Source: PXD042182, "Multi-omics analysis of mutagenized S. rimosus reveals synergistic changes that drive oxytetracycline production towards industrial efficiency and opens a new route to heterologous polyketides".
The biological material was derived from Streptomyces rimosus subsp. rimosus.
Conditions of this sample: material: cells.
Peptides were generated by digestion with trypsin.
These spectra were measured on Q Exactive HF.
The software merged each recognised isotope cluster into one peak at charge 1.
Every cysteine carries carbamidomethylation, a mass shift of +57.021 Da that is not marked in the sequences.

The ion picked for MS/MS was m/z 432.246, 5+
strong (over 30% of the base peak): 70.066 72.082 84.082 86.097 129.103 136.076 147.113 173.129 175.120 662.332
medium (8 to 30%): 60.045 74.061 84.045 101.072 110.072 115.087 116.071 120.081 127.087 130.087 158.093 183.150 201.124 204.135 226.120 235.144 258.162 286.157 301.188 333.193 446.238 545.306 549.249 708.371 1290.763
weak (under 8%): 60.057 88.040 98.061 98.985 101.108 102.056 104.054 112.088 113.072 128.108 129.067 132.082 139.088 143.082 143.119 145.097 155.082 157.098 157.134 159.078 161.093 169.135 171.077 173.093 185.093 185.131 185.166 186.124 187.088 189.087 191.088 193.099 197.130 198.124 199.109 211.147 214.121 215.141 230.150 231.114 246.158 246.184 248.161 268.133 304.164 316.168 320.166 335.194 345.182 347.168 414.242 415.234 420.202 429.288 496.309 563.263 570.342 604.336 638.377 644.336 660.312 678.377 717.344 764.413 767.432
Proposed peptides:
#1 STDPQPIKPPRPVVTDKPGK (0.90)
Molecular formula: C96H161N27O29 | Share of listed intensity explained: 45% | Bond coverage: 6 of 19 | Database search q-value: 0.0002 | Protein match: D-alanyl-D-alanine carboxypeptidase DacF (dacF, A0ABY3Z4N3) | Residues: 399-418 | Order taken from the database: S1-T2, D3-K8, P9-D16
Annotated peaks: 70.066 (Imm-P), 129.103 (y1-H2O), 86.097 (Imm-L/I), 72.082 (Imm-V), 147.113 (y1), 84.082 (Imm-K-NH3), 60.045 (a1), 130.087 (y1-NH3), 74.061 (y1++), 84.045 (Imm-Q-NH3), 301.188 (y3), 204.135 (y2), 101.072 (Imm-Q), 1290.763 (y12), 171.077 (b2-H2O), 88.040 (Imm-D), 186.124 (y2-H2O), 189.087 (b2), 112.088 (Imm-R-NH3), 161.093 (a2), 215.141 (y4++), 101.108 (Imm-K), 429.288 (y4)